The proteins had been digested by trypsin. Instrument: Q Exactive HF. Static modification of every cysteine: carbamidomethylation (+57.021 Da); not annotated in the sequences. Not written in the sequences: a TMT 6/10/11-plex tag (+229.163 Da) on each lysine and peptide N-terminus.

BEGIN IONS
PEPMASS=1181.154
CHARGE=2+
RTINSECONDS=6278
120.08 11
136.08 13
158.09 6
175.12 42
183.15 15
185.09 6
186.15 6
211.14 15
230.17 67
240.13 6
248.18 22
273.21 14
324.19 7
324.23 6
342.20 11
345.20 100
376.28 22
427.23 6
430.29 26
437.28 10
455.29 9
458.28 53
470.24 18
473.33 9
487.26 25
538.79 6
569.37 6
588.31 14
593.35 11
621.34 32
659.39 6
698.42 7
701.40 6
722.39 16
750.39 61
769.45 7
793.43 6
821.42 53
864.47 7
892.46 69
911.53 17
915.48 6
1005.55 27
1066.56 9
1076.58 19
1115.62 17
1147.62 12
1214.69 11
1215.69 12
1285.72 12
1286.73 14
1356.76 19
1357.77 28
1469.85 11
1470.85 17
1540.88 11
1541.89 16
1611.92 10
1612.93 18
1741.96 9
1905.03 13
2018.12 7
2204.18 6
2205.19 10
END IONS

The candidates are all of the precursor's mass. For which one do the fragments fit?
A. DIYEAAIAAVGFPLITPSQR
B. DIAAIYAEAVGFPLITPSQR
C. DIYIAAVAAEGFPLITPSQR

A, sequence DIYEAAIAAVGFPLITPSQR.

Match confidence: firm
Marked peaks: 345.20 -> b1; 892.46 -> b6; 230.17 -> intact tag; 750.39 -> b4; 458.28 -> b2; 821.42 -> b5; 175.12 -> y1; 621.34 -> b3; 1357.77 -> y13 iso1; 1005.55 -> b7; 430.29 -> a2; 487.26 -> y4; 1076.58 -> b8; 1356.76 -> y13; 470.24 -> y4-17; 1612.93 -> y16 iso1; 911.53 -> y8; 1115.62 -> y10; 1470.85 -> y14 iso1; 722.39 -> a4; 1541.89 -> y15 iso1; 183.15 -> internal-PL-28; 211.14 -> internal-PL; 1286.73 -> y12 iso1; 588.31 -> y5; 136.08 -> imm Y; 1147.62 -> b9; 1285.72 -> y12; 1215.69 -> y11 iso1; 120.08 -> imm F; 1214.69 -> y11; 1540.88 -> y15; 1469.85 -> y14; 593.35 -> a3; 1611.92 -> y16; 864.47 -> a6; 185.09 -> internal-PS; 158.09 -> y1-17; 793.43 -> a5; 701.40 -> y6; 324.23 -> internal-PLI